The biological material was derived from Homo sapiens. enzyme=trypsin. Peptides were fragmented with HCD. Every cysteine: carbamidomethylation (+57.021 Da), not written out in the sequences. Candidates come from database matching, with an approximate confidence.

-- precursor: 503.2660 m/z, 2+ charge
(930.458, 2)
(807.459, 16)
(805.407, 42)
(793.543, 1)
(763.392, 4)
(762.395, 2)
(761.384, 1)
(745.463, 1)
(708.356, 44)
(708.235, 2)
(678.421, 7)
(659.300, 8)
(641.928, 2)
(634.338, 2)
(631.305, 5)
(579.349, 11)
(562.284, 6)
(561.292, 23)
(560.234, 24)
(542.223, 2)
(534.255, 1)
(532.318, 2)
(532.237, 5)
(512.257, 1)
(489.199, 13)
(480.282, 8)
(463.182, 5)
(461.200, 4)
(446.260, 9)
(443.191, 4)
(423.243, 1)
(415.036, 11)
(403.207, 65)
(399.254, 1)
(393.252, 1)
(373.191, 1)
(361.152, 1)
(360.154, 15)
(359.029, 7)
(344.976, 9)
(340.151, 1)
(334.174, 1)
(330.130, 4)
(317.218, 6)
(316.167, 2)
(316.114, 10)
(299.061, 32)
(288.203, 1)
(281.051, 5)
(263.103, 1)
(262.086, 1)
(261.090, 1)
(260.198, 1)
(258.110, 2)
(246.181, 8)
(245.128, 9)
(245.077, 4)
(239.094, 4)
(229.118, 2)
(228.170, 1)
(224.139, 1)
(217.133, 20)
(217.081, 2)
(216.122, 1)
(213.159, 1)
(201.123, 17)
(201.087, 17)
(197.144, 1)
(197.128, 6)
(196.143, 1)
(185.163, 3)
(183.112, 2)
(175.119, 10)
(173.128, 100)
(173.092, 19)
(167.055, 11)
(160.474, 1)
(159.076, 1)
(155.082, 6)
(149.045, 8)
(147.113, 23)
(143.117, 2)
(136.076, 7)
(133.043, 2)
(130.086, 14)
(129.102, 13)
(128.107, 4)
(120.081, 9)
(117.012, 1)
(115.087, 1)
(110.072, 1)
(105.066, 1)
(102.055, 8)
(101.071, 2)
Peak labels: [(102.055, "Imm-E"), (120.081, "Imm-F"), (129.102, "y1-18"), (130.086, "y1-17"), (147.113, "y1"), (173.092, "int(EA-28)"), (173.128, "a2"), (183.112, "b2-18"), (201.087, "int(EA)"), (201.123, "b2"), (217.081, "int(DE-28)"), (217.133, "int(PF-28)"), (228.170, "y2-18"), (245.077, "int(DE)"), (245.128, "int(PF)"), (246.181, "y2"), (263.103, "int(FD)"), (316.114, "int(DEA)"), (317.218, "y3"), (360.154, "int(PFD)"), (403.207, "y7^2+"), (446.260, "y4"), (463.182, "int(FDEA)"), (489.199, "int(PFDE)"), (560.234, "int(PFDEA)"), (561.292, "y5"), (659.300, "int(PFDEAV)"), (708.356, "y6"), (805.407, "y7")]
Proposed peptides:
#1 SIPFDEAVK | 99%
PTMs: none
Formula: C46H72N10O15
Error: -0.4 ppm
Share of listed intensity explained: 68%
From protein: Dynein regulatory complex protein 11 (IQCA1, Q86XH1)
Location: 158-166
Observed mass: 1004.517 Da
Residues the ladder does not order: S1-I2